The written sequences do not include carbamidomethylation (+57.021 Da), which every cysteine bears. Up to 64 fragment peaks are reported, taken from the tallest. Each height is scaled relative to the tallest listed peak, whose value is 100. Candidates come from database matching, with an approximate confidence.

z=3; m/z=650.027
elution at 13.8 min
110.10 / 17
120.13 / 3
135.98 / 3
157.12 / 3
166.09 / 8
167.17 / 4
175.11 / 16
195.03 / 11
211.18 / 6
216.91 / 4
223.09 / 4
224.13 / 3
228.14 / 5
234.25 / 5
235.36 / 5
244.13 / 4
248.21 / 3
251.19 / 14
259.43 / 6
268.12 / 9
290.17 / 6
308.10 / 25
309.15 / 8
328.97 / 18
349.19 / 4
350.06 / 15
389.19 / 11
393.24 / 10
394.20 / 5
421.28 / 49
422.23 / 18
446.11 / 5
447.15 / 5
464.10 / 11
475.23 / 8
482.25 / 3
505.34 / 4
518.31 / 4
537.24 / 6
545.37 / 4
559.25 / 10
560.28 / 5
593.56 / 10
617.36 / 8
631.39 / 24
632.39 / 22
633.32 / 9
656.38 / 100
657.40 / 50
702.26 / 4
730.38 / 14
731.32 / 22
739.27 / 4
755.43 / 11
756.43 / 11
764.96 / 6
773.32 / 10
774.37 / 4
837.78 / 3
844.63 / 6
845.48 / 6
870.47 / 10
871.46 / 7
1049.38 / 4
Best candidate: HGLIPLVNSM[Oxidation]DVPGILTR
Match confidence: 99%
Calculated monoisotopic mass: 1947.0612 Da
Bonds covered: 12 of 17
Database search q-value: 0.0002
Residues whose order the peaks leave open: H1-G2, N8-M10, G14-I15, L16-T17
Labelled peaks:
* 110.10 = Imm-H
* 157.12 = y1-H2O+
* 175.11 = y1+
* 195.03 = b2+
* 211.18 = b4++
* 290.17 = b3-H2O+
* 308.10 = b3+
* 389.19 = y3+
* 393.24 = a4+
* 421.28 = b4+
* 422.23 = b4+ iso1
* 518.31 = b5+
* 559.25 = y5+
* 631.39 = b6+
* 656.38 = y6+
* 657.40 = y6+ iso1
* 730.38 = b7+
* 755.43 = y7+
* 870.47 = y8+
* 871.46 = y8+ iso1

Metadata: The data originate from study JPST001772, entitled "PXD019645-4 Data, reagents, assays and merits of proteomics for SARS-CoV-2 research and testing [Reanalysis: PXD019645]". The digesting enzyme was trypsin. For these measurements the instrument was Orbitrap Fusion Lumos. Fragment m/z values are accurate only to about 0.5.